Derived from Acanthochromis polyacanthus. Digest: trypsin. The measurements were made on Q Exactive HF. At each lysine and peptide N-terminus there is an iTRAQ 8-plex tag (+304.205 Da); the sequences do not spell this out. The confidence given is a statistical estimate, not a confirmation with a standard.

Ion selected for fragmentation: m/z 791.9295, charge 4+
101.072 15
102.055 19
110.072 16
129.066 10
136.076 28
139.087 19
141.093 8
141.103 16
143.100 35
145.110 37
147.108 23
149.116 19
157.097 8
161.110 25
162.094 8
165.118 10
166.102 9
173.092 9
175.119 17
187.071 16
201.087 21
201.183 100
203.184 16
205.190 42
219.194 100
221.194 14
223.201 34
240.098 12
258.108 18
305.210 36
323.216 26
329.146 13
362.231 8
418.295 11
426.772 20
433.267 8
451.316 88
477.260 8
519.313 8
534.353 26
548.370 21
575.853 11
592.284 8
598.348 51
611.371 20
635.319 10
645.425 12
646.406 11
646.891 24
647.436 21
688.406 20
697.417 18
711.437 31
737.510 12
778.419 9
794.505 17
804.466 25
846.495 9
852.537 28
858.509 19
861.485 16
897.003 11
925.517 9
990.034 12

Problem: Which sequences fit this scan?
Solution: KN[Deamidated]GQLAATVDNAGEAEQFLM[Oxidation]K, confident, 99%

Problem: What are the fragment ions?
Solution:
- 451.316: y1
- 598.348: y2
- 305.210: whole tag
- 711.437: y3
- 852.537: b2
- 534.353: y2-CH4SO
- 804.466: b10++
- 646.891: b7++
- 647.436: y3-CH4SO
- 611.371: b6++
- 426.772: b2++
- 688.406: b8-H2O++
- 858.509: y4
- 102.055: imm. E
- 697.417: b8++
- 258.108: int AGE
- 794.505: y4-CH4SO
- 861.485: b11++
- 101.072: imm. Q
- 329.146: int VDN
- 240.098: int AGE-H2O
- 737.510: b1
- 990.034: b14++
- 575.853: b5++
- 897.003: b12++
- 925.517: b13++
- 519.313: b4++

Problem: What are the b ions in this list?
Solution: b1, b2, b4, b5, b6, b7, b8, b10, b11, b12, b13 and b14.

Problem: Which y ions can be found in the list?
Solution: y1, y2, y3 and y4.

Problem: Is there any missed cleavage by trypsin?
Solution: Total missed: 1 (after K1).